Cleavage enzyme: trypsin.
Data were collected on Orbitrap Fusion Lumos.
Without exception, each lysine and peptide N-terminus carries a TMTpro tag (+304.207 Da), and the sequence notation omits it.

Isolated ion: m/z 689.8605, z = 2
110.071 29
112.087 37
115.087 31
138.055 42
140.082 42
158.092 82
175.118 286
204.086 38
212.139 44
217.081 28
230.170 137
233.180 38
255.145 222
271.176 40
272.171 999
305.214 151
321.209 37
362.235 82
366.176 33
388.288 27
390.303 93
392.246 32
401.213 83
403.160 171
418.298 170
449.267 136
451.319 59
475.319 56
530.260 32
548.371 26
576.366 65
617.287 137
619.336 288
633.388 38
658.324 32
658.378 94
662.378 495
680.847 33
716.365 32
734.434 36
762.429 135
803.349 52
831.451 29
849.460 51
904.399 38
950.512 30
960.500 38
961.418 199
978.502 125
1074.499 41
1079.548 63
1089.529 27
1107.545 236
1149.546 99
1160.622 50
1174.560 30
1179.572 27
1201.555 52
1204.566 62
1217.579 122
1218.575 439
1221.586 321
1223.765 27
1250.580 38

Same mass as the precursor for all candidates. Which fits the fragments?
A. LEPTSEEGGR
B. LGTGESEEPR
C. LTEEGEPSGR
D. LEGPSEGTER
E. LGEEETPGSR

LGTGESEEPR, choice B. b and y ions matched to peaks: 3 for A, 16 for B, 4 for C, 3 for D and 5 for E.

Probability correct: 99%
Ions assigned: 175.118 -> y1 +R, 272.171 -> y2 +P, 401.213 -> y3 +E, 530.260 -> y4 +E, 617.287 -> y5 +S, 803.349 -> y7 +GE, 904.399 -> y8 +T, 961.418 -> y9 +G, 418.298 -> b1 +L, 475.319 -> b2 +G, 576.366 -> b3 +T, 633.388 -> b4 +G, 762.429 -> b5 +E, 849.460 -> b6 +S, 978.502 -> b7 +E, 1107.545 -> b8 +E, 158.092 -> y1-NH3, 255.145 -> y2-NH3, 831.451 -> b6-H2O, 960.500 -> b7-H2O, 1089.529 -> b8-H2O, 390.303 -> a1, 548.371 -> a3, 734.434 -> a5, 950.512 -> a7, 1079.548 -> a8, 680.847 -> prec-H2O 2+, 217.081 -> internal ES, 112.087 -> imm(R-NH3), 305.214 -> cleaved tag